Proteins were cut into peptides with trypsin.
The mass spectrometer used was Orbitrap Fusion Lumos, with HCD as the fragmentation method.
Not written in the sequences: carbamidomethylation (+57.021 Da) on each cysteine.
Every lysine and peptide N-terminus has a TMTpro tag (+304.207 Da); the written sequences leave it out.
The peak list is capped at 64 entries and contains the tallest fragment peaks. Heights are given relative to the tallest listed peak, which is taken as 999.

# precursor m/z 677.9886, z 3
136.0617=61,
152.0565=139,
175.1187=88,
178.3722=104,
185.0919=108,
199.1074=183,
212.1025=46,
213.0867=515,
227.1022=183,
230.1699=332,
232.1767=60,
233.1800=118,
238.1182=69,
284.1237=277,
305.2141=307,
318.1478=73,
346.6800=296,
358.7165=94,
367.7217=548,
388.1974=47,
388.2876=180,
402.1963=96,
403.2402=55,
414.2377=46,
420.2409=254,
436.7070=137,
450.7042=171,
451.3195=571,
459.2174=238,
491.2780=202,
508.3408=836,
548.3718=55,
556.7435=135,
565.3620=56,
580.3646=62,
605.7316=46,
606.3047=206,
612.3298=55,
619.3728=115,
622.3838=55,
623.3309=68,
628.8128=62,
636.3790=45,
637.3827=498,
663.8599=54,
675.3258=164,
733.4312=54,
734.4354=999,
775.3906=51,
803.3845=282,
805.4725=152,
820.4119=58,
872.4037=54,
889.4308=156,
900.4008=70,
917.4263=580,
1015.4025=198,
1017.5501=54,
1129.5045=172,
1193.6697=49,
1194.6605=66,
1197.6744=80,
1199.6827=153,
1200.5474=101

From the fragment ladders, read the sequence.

Since the precursor at m/z 677.9886 has charge 3+, its neutral mass is 2030.944 Da.

y series from the C-terminal end, starting value H2O + H+ (19.018):
y1 451.3195: +432.3017 = K(+304.21)
y2 508.3408: +57.0213 = G
y3 637.3827: +129.0419 = E
y4 734.4354: +97.0527 = P
y5 805.4725: +71.0371 = A
y7 1017.5501: +212.0776 = a gap that may be D + P (this step gives no order)
From the last y ion up to MH+: 1014.40 = an unassigned stretch

b series, N-terminal end first, starting from the mass of a proton (1.007):
b1 420.2409: +419.2336 = D with the terminal +304.21
b2 491.2780: +71.0371 = A
b3 606.3047: +115.0267 = D
b ion 1015.4025: +409.0978 = an unassigned stretch

These steps get as far as DAD<409.0978><212.0776>APEGK, leaving the gaps open.

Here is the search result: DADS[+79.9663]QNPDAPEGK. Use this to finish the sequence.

409.0978: S[+79.9663]QN, 409.100 by calculation
212.0776: PD, 212.080 by calculation
Total: 2030.944 Da calculated, 2030.944 Da from the precursor.

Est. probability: 0.99
Fragment assignments: 185.0919 (internal PD-CO) | 199.1074 (internal PE-CO) | 212.1025 (internal NP) | 213.0867 (internal PD) | 227.1022 (internal PE) | 284.1237 (internal PDA) | 305.2141 (tag ion) | 358.7165 (y(4)-H2O^2) | 367.7217 (y(4)^2) | 403.2402 (y(5)^2) | 420.2409 (b(1)) | 451.3195 (y(1)) | 491.2780 (b(2)) | 508.3408 (y(2)) | 606.3047 (b(3)) | 619.3728 (y(3)-H2O) | 637.3827 (y(3)) | 675.3258 (b(4)-H3PO4) | 734.4354 (y(4)) | 803.3845 (b(5)-H3PO4) | 805.4725 (y(5)) | 917.4263 (b(6)-H3PO4) | 1015.4025 (b(6)) | 1017.5501 (y(7)) | 1129.5045 (b(8)-H3PO4) | 1200.5474 (b(9)-H3PO4)